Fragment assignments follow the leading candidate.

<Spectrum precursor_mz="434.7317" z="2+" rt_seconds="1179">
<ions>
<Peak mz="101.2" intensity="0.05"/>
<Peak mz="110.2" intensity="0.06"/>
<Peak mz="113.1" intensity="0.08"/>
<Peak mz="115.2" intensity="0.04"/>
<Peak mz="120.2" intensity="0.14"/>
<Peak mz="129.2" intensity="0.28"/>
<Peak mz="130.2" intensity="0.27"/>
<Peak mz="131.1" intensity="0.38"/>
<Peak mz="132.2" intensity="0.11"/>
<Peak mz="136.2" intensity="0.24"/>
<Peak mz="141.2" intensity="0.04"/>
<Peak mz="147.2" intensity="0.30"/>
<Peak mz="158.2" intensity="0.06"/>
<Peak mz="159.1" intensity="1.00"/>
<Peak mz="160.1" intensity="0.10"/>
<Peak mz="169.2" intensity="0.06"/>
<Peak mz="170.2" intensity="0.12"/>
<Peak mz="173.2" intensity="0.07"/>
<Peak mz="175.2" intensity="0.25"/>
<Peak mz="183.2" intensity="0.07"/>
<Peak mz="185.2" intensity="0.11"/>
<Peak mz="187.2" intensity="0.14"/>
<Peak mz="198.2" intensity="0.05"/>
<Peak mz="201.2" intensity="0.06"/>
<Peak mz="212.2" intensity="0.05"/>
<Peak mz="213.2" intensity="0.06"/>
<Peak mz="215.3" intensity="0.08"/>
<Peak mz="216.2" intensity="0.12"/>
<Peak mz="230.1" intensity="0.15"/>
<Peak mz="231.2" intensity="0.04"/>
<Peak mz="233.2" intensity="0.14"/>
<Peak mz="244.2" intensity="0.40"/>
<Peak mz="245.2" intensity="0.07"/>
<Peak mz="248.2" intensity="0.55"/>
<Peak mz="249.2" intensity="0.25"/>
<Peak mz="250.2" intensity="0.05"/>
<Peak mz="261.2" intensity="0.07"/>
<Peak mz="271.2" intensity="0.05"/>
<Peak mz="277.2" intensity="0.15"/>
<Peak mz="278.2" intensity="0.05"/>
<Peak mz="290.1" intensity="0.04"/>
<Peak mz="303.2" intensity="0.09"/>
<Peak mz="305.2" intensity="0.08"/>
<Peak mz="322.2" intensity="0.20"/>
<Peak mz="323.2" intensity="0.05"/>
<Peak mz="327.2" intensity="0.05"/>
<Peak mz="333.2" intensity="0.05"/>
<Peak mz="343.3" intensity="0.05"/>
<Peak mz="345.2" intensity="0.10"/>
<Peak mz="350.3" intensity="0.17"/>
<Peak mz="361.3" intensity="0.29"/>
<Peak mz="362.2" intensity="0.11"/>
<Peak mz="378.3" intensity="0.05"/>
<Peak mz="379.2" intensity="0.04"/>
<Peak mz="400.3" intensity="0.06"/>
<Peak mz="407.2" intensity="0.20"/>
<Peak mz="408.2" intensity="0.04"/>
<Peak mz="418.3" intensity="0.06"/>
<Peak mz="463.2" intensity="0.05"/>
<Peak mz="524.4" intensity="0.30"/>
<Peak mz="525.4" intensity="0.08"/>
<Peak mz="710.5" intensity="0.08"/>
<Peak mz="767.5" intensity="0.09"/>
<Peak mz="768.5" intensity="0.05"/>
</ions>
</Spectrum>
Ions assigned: 129.2 y1-H2O, 131.1 a2, 136.2 imm(Y), 141.2 b2-H2O, 147.2 y1, 230.1 y2-H2O, 248.2 y2, 327.2 b3-H2O, 343.3 y3-H2O, 345.2 b3, 361.3 y3, 524.4 y4, 525.4 y4 13C, 710.5 y5, 767.5 y6, 768.5 y6 13C
Peptide matches:
#1 TGWYLTK - 0.99
Elemental formula: C42H61N9O11
Calculated monoisotopic mass: 867.4491 Da
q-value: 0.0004
Neutral mass: 867.449 Da
Order taken from the database: none

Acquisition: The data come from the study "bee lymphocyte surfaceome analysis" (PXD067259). The sample was prepared from Apis mellifera. The digesting enzyme was trypsin. Mass spectrometer Orbitrap Exploris 240, fragmentation HCD. MS2 resolution: low (0.5 m/z tolerance).